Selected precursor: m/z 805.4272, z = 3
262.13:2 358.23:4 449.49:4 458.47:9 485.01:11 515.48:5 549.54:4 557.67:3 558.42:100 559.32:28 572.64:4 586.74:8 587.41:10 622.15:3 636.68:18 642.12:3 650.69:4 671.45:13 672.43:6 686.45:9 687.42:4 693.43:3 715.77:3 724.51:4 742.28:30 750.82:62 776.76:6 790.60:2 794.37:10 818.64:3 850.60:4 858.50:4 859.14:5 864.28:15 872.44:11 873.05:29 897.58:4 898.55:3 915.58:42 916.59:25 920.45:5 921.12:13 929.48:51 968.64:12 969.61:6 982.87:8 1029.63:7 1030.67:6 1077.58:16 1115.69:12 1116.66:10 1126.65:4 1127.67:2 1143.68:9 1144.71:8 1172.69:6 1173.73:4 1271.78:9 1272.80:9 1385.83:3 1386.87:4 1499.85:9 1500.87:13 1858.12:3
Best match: [TMT6plex]-VVEEPNAFGVNNPFLPQASR [confident, 99%]
PTMs: a TMT 6/10/11-plex tag on the N-terminus | Molecular formula: C106[13C]4H169N28[15N]O32 | Monoisotopic mass: 2413.2593 Da | Error: +0.2 ppm | Cleavages seen: 12 of 19 | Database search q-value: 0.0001 | Species: Homo sapiens | Stretches of unproven order: V1-E3, P5-A7, P16-A18, S19-R20
Interpreted peaks:
y2+: 262.13
y5+: 558.42
y6+: 671.45
y7+: 818.64
y8+: 915.58
y8++: 458.47
y9+: 1029.63
y9++: 515.48
y10+: 1143.68
y10++: 572.64
y11++: 622.15
y12++: 650.69
y17+: 1858.12
b4+: 686.45
b7+: 968.64
b7++: 485.01
b8+: 1115.69
b9+: 1172.69
b10+: 1271.78
b10++: 636.68
b11+: 1385.83
b11++: 693.43
b12+: 1499.85
b12++: 750.82
b14++: 872.44
y10-NH3+: 1126.65
y14-NH3+: 1500.87
y17++ or b15++: 929.48
y5+ iso1: 559.32
y6+ iso1: 672.43
b4+ iso1: 687.42
y8+ iso1: 916.59
b7+ iso1: 969.61
y9+ iso1: 1030.67
b8+ iso1: 1116.66
y10-NH3+ iso1: 1127.67
b9+ iso1: 1173.73

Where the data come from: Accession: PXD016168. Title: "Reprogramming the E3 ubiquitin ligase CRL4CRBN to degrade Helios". The biological source of the sample is Homo sapiens. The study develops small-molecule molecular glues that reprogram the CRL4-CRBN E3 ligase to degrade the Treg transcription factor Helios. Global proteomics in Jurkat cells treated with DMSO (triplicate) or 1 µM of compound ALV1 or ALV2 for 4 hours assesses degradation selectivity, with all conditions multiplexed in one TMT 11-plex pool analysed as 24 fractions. Urea lysis, reduction/alkylation, methanol/chloroform precipitation, LysC/trypsin digestion, TMT 11-plex labelling, high-pH reversed-phase fractionation into 24 pooled fractions; nanoLC 190 min gradient on Orbitrap Fusion Lumos. Experimental condition: run type: fraction series; strain: Jurkat; material: cells; health: T-cell acute lymphoblastic leukemia cell line; time: 4 hours; tmt channels: vehicle (DMSO) x3, ALV1 1 µM, ALV2 1 µM; fraction: 17. Peptides were generated by digestion with trypsin. The instrument was Orbitrap Fusion Lumos, and the fragmentation method was CID. Fragment masses are of low resolution, good to about 0.5 m/z.